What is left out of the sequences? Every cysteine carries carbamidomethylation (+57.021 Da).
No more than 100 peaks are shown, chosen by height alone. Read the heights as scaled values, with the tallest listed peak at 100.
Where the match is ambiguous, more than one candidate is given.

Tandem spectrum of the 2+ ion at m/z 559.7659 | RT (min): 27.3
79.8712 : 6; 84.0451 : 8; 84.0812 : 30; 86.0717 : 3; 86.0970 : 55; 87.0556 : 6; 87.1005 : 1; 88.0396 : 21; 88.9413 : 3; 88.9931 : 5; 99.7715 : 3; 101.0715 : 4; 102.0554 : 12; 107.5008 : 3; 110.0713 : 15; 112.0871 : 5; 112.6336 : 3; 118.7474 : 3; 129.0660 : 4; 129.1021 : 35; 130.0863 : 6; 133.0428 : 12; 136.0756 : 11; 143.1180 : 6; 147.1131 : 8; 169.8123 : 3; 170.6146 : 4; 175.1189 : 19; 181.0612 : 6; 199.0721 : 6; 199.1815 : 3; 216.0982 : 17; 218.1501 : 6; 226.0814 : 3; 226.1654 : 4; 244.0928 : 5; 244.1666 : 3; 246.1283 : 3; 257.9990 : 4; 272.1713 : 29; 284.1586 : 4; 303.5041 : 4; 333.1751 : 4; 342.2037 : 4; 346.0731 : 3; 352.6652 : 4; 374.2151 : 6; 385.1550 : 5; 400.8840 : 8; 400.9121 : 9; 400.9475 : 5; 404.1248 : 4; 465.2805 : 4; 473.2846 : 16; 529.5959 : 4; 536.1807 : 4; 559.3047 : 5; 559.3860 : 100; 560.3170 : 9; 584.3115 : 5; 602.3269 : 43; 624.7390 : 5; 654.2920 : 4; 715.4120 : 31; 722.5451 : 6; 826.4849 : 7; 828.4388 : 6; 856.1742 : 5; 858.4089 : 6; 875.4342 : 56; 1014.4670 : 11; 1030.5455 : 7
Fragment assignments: 175.1189 y1 +R, 374.2151 y3 +QA, 473.2846 y4 +V, 602.3269 y5 +E, 715.4120 y6 +L, 875.4342 y7 +C, 244.0928 b2 +NE, 404.1248 b3 +C, 584.3115 y5-H2O, 858.4089 y7-NH3, 226.0814 b2-H2O, 87.0556 a1, 216.0982 a2, 342.2037 int. LEV, 84.0451 imm(E-H2O), 86.0970 imm(L/I), 101.0715 imm(Q), 102.0554 imm(E), 112.0871 imm(R-NH3), 133.0428 imm(C(cam)), 87.1005 imm(L/I) iso1
Rank 1: NECLEVQAR
Reliability: very high, 99%
Modifications: only the fixed ones | Formula: C44H75N15O17S | Theoretical neutral mass: 1117.5186 Da | Mass error: -1.2 ppm | Intensity explained: 41% | Protein match: Tropomyosin, putative (G4LV43) | Precursor neutral mass: 1117.517 Da | Residues the ladder does not order: N1-E2, Q7-A8

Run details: The biological source of the sample is Schistosoma mansoni. Protease: trypsin.